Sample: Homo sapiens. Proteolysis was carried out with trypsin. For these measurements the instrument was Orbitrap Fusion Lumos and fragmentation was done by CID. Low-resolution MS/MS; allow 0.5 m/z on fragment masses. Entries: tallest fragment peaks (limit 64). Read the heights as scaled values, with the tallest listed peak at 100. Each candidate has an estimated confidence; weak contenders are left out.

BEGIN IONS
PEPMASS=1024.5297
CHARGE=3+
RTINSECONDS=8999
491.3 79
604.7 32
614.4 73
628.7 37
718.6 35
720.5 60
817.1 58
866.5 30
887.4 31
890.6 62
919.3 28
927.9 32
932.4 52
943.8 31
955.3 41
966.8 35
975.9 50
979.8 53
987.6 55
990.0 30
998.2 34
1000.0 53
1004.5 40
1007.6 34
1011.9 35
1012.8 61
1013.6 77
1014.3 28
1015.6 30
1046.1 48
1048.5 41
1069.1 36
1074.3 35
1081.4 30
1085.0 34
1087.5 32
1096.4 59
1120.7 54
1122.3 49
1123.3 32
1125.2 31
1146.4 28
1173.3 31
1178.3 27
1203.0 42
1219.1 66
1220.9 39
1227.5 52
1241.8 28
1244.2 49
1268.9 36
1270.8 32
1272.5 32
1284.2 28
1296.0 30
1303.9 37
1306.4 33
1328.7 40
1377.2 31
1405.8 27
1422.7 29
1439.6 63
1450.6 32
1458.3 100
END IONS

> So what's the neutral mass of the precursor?
That works out to 3070.567 Da: (m/z − 1.00728) × 3.

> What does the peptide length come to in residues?
The peptide is 21 residues long.

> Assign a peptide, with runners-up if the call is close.
(tmt)-WLVLFC(cam)DEINLPDMDK(tmt)YGTQR
Confidence: confident, 99%
Other possibilities: -

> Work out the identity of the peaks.
1439.6 y10 | 890.6 y13^2 | 1012.8 y15^2 | 720.5 y10^2 | 1096.4 y7 | 817.1 b11^2 | 1227.5 y8 | 1046.1 b15^2 | 1048.5 b6 | 955.3 y14^2 | 1328.7 y20^2 | 1306.4 b17^2 | 1272.5 y19^2 | 1422.7 y10-17 | 1146.4 b7-17 | 1405.8 b9

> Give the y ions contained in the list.
y7, y8, y10, y13, y14, y15, y19 and y20.

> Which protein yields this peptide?
Cytoplasmic dynein 1 heavy chain 1 (DYNC1H1, Q14204), residues 2658 to 2678.

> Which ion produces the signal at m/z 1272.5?
Ion y19^2 is the peak at m/z 1272.5: the last 19 residues (VLFCDEINLPDMDKYGTQR), charge 2+.